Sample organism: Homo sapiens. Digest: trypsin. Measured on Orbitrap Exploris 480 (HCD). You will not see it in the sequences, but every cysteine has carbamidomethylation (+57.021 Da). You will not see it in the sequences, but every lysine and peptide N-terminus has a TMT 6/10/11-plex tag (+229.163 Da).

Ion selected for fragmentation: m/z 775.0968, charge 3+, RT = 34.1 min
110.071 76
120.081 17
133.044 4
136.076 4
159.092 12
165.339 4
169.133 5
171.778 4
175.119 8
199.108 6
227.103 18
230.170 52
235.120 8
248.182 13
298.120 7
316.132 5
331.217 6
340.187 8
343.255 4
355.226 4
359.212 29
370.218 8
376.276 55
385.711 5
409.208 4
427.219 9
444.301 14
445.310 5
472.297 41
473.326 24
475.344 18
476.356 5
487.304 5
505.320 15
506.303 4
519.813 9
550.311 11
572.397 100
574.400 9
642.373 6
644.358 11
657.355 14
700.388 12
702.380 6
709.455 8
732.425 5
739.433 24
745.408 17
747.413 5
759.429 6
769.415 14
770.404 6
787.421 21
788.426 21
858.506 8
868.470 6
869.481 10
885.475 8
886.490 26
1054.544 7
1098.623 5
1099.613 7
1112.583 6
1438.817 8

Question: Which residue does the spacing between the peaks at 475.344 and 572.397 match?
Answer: Subtraction gives 97.053, which matches the residue mass of proline (P) (97.053).

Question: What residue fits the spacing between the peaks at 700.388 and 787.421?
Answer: They sit 87.033 apart, and that matches serine (S) (residue mass 87.032).

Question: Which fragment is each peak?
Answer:
572.40 → y3
110.07 → immonium H
376.28 → y1
230.17 → tag ion
472.30 → b2
359.21 → b1
886.49 → b6
788.43 → b5 M+1
787.42 → b5
475.34 → y2
227.10 → int. PE
769.42 → p-NH3+++
444.30 → a2
700.39 → b4
427.22 → int. PEIS
235.12 → int. HP
340.19 → int. PEI
709.46 → y4
298.12 → int. PMS-H2O
1112.58 → b8
331.22 → a1
199.11 → int. PE-CO
759.43 → a5
316.13 → int. PMS

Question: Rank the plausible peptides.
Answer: EIPMSVPEISSSQHPVK
Confidence in the match: firm

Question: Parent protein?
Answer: Plexin domain-containing protein 1 (PLXDC1, Q8IUK5), residues 237 to 253.

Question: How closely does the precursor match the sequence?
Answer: The m/z calculates to 775.0959, so the error is +1.1 ppm.